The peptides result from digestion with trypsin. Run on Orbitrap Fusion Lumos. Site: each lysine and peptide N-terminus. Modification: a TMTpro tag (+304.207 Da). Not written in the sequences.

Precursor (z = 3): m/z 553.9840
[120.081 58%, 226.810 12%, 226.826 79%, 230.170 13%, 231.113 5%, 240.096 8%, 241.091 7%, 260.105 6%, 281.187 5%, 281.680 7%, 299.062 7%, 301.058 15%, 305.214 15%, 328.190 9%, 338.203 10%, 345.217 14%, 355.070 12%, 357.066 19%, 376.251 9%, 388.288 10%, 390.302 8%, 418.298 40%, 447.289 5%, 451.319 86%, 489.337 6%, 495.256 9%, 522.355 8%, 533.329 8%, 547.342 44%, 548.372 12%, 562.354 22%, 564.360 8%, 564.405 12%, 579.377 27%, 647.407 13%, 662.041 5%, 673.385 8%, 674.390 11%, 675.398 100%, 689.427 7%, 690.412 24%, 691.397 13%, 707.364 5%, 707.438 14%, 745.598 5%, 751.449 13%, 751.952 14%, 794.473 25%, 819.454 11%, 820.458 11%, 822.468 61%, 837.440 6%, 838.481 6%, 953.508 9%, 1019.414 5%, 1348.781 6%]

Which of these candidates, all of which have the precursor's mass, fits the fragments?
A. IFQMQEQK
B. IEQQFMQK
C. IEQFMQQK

Answer: C (IEQFMQQK).

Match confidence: 99%
Fragment matches: 451.319: y1, 579.377: y2, 707.438: y3, 838.481: y4, 418.298: b1, 547.342: b2, 675.398: b3, 822.468: b4, 953.508: b5, 562.354: y2-NH3, 281.680: y2-NH3++, 689.427: y3-H2O, 690.412: y3-NH3, 390.302: a1, 647.407: a3, 794.473: a4, 260.105: int MQ, 120.081: F immonium, 305.214: intact tag